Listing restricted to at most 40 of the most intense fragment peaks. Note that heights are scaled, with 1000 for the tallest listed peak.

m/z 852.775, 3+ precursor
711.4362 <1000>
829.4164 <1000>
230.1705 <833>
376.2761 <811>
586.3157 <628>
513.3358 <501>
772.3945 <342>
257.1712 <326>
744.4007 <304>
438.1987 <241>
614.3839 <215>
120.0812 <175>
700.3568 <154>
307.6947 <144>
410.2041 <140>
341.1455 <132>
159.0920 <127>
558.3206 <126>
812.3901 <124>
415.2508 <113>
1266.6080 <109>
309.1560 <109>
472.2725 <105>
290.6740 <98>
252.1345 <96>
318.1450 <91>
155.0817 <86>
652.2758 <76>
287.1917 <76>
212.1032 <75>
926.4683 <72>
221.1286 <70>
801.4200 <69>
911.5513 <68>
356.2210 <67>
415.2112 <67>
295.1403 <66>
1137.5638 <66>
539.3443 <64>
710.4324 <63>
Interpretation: [+229.1629]-GQGNWGPPGGEMTFSIPTHK[+229.1629]
Confidence: almost certain
Close rivals: none in contention
Modifications: a TMT 6/10/11-plex tag on the N-terminus and a TMT 6/10/11-plex tag on K20 | Elemental formula: C109[13C]8H176N28[15N]2O32S | Backbone bonds with an ion: 14 of 19 | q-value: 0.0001 | Source protein: Far upstream element-binding protein 2 (Khsrp, Q3U0V1) | Neutral mass: 2555.303 Da | Order taken from the database: P8-G10, M12-F14, S15-I16
Peaks accounted for:
711.4362: y4
829.4164: b6
230.1705: whole tag
376.2761: y1
586.3157: b4
513.3358: y2
772.3945: b5
257.1712: y2++
744.4007: a5
438.1987: internal PPGGE
614.3839: y3
120.0812: imm. F
307.6947: y3++
341.1455: internal PGGE
159.0920: imm. W
558.3206: a4
812.3901: b6-NH3
415.2508: b2
1266.6080: b11
309.1560: internal GPPG
472.2725: b3
252.1345: internal GPP
155.0817: internal GP
287.1917: b1
212.1032: internal PGG
926.4683: b7
801.4200: a6
911.5513: y6
356.2210: y4++
1137.5638: b10

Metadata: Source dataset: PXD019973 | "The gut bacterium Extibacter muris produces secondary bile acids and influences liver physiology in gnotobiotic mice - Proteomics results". Derived from Mus musculus. Sample conditions: material: liver. Proteins were proteolysed with trypsin. What were the spectra measured on? Q Exactive HF.